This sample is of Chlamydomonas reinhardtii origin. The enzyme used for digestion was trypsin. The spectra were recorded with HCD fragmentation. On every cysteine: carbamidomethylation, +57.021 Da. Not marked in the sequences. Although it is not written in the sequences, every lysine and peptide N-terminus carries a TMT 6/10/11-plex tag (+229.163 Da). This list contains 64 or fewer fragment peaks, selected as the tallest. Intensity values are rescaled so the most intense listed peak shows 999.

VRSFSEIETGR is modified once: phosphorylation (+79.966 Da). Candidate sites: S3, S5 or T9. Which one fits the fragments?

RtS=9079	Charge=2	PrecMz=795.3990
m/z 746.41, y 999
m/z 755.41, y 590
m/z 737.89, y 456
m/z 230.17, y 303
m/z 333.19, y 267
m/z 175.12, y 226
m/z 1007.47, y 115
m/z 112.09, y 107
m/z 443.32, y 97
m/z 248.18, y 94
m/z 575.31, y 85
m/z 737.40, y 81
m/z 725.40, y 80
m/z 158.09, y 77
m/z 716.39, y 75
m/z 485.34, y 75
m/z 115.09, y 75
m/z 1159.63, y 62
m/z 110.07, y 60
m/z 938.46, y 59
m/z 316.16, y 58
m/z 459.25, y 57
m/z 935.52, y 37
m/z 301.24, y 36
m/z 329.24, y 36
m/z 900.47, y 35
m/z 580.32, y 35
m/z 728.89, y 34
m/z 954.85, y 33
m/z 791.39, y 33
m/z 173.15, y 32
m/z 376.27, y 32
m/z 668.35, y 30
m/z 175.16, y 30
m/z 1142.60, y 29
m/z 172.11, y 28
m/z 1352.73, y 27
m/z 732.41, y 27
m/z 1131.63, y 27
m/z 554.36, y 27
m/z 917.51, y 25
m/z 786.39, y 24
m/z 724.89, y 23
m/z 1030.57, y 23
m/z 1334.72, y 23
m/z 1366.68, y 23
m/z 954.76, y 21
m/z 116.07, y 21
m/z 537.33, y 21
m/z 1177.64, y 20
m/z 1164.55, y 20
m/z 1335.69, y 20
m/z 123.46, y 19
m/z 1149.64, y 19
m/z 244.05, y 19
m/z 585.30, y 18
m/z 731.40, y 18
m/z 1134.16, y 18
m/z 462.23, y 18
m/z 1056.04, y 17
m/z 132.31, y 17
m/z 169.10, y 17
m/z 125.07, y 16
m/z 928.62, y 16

y7+ at 791.39 and y8+ at 938.46: consistent with S3, not with S5. S3, not T9, is consistent with y3+ at 333.19, y5+ at 575.31 and y8+ at 938.46. The site is S3, and the peptide is written VRS[Phospho]FSEIETGR.

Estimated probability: 0.99
Labelled peaks: precursor-H3PO4++ 746.41; tag ion 230.17; y3+ 333.19; y1+ 175.12; y9-H3PO4+ 1007.47; R-NH3 immonium 112.09; y5+ 575.31; y1-NH3+ 158.09; b2+ 485.34; b8-H3PO4+ 1159.63; y8+ 938.46; y3-NH3+ 316.16; b6-H3PO4++ 459.25; a1+ 301.24; b1+ 329.24; b8-H3PO4++ 580.32; y7+ 791.39; b3-H3PO4+ 554.36; b6-H3PO4+ 917.51; precursor-H2O++ 786.39; y4+ 462.23